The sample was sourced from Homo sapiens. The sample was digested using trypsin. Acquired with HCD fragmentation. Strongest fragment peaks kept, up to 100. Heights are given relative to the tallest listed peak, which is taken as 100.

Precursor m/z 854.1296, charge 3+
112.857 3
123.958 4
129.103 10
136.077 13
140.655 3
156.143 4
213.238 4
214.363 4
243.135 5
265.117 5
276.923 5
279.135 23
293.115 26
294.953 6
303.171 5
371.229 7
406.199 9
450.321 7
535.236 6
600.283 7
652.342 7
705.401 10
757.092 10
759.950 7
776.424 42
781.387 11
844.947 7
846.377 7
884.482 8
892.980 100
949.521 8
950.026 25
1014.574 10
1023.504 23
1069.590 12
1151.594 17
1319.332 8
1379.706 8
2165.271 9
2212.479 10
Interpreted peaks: {"y1-18": 129.103, "Y immonium": 136.077, "int. EL": 243.135, "a2": 265.117, "b2": 293.115, "int. LEK": 371.229, "b3": 406.199, "b4": 535.236, "y5": 652.342, "b12^2": 705.401, "b6": 776.424, "y6": 781.387, "y15-17^2": 884.482, "y15^2": 892.980, "y16^2": 949.521, "y8": 1023.504, "b9": 1069.590}
Suggested sequence: YELEKLPPVLNLQELEAYRDK
Probability correct: 99%
Other candidates: -
PTMs: none; Elemental formula: C117H186N28O36; Calculated monoisotopic mass: 2559.3585 Da; Mass error: +3.3 ppm; Share of listed intensity explained: 61%; Bond coverage: 10 of 20; Protein match: Syndetin (VPS50, Q96JG6); Location: 72-92; Species: Homo sapiens; Residues whose order the peaks leave open: Y1-E2, P7-V9, L10-L12, E14-L15, A17-K21